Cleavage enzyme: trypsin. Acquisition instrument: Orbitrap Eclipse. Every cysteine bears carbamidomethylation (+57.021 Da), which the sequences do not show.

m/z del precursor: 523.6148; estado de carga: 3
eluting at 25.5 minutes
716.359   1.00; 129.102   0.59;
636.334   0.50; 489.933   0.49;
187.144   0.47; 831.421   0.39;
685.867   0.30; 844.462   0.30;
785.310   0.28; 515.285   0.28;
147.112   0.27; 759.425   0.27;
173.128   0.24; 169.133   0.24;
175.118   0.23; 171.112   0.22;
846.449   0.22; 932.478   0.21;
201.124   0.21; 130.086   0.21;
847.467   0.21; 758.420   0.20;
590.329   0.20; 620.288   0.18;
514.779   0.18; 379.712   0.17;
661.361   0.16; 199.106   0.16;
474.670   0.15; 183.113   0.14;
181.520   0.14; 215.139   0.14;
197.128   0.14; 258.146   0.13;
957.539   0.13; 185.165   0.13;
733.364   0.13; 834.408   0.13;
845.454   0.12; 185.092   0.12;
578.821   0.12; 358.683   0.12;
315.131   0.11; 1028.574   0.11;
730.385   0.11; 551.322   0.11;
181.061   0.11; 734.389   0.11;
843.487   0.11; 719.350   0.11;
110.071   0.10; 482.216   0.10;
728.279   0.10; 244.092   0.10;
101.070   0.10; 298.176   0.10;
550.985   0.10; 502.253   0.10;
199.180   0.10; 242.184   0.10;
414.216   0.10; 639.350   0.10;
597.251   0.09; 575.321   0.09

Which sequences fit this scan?
TPVDQALKPNSAAEK 99%

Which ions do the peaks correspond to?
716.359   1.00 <y7>; 129.102   0.59 <y1-H2O>;
636.334   0.50 <y12²⁺>; 489.933   0.49 <y14³⁺>;
187.144   0.47 <unknown>; 831.421   0.39 <unknown>;
685.867   0.30 <y13²⁺>; 844.462   0.30 <y8>;
785.310   0.28 <unknown>; 515.285   0.28 <unknown>;
147.112   0.27 <y1>; 759.425   0.27 <unknown>;
173.128   0.24 <unknown>; 169.133   0.24 <unknown>;
175.118   0.23 <unknown>; 171.112   0.22 <a2>;
846.449   0.22 <unknown>; 932.478   0.21 <unknown>;
201.124   0.21 <unknown>; 130.086   0.21 <y1-NH3>;
847.467   0.21 <unknown>; 758.420   0.20 <unknown>;
590.329   0.20 <unknown>; 620.288   0.18 <unknown>;
514.779   0.18 <unknown>; 379.712   0.17 <unknown>;
661.361   0.16 <unknown>; 199.106   0.16 <b2>;
474.670   0.15 <unknown>; 183.113   0.14 <unknown>;
181.520   0.14 <unknown>; 215.139   0.14 <unknown>;
197.128   0.14 <unknown>; 258.146   0.13 <y2-H2O>;
957.539   0.13 <y9>; 185.165   0.13 <unknown>;
733.364   0.13 <unknown>; 834.408   0.13 <unknown>;
845.454   0.12 <unknown>; 185.092   0.12 <unknown>;
578.821   0.12 <y11²⁺>; 358.683   0.12 <y7²⁺>;
315.131   0.11 <int DQA>; 1028.574   0.11 <y10>;
730.385   0.11 <unknown>; 551.322   0.11 <unknown>;
181.061   0.11 <unknown>; 734.389   0.11 <y14²⁺>;
843.487   0.11 <unknown>; 719.350   0.11 <unknown>;
110.071   0.10 <unknown>; 482.216   0.10 <unknown>;
728.279   0.10 <unknown>; 244.092   0.10 <unknown>;
101.070   0.10 <Q immonium>; 298.176   0.10 <b3>;
550.985   0.10 <unknown>; 502.253   0.10 <unknown>;
199.180   0.10 <unknown>; 242.184   0.10 <unknown>;
414.216   0.10 <y8-NH3²⁺>; 639.350   0.10 <unknown>;
597.251   0.09 <unknown>; 575.321   0.09 <unknown>
Likely also present: LSSPATLNSR [z=2] - 175.118 = y1, 201.124 = b2, 590.329 = y5, 661.361 = y6, 758.420 = y7, 845.454 = y8, 932.478 = y9